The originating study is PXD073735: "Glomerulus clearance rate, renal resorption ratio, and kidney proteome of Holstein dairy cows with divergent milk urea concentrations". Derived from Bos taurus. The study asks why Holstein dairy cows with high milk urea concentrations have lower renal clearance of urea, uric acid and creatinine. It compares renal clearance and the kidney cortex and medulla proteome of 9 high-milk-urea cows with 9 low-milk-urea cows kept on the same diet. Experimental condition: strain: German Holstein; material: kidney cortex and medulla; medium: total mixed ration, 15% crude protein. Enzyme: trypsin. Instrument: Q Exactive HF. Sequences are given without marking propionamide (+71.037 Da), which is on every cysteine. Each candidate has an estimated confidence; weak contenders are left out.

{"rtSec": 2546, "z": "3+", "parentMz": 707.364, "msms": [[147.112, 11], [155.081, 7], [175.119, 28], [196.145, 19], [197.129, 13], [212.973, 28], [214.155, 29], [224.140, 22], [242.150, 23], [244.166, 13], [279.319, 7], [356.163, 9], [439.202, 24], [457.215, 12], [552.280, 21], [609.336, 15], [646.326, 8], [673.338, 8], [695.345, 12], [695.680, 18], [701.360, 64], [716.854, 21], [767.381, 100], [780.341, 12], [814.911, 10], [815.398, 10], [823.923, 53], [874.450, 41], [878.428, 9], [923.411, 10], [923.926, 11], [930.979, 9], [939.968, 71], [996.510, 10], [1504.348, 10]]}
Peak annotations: y1 175.12 | y9^2 552.28 | y11^2 673.34 | y12^2 716.85 | y13^2 767.38 | y14^2 823.92 | y15^2 874.45 | y16^2 939.97 | y17^2 996.51 | b2 242.15 | y14-18^2 814.91 | b2-18 224.14 | b3-17 356.16 | b4-17 457.22 | a2 214.16 | p-18^3 701.36
Putative peptide: QLMTLTSELSQARDENKR
Confidence in the match: confident
Elemental formula: C86H150N28O32S | Source protein: Ezrin (EZR, P31976)